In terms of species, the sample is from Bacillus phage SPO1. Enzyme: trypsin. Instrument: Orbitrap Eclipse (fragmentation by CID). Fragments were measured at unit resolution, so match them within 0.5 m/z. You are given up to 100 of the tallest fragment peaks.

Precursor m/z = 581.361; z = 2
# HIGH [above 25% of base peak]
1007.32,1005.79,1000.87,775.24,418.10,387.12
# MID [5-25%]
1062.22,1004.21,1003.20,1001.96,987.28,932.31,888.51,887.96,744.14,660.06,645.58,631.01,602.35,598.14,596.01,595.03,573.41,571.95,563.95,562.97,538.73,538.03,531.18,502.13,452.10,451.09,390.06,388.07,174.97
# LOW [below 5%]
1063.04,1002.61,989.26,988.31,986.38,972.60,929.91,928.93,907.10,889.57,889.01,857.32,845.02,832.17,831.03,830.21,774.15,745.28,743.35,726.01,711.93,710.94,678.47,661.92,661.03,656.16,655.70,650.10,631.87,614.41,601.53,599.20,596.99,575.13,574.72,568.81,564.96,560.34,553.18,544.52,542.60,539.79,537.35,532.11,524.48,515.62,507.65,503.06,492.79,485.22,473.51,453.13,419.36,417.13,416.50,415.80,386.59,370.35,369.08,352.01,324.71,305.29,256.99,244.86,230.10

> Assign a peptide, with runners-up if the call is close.
[TMTpro]-IIEDLVR
Chance of being right: 0.99

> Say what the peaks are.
{"y1 +R": 174.97, "y3 +LV": 387.12, "y4 +D": 502.13, "y6 +IE": 744.14, "b1 +[TMTpro]-I": 418.10, "b2 +I": 531.18, "b4 +ED": 775.24, "b6 +LV": 987.28, "a1": 390.06, "y3 13C": 388.07, "y4 13C": 503.06, "b2 13C": 532.11, "y6 13C": 745.28, "b6 13C": 988.31}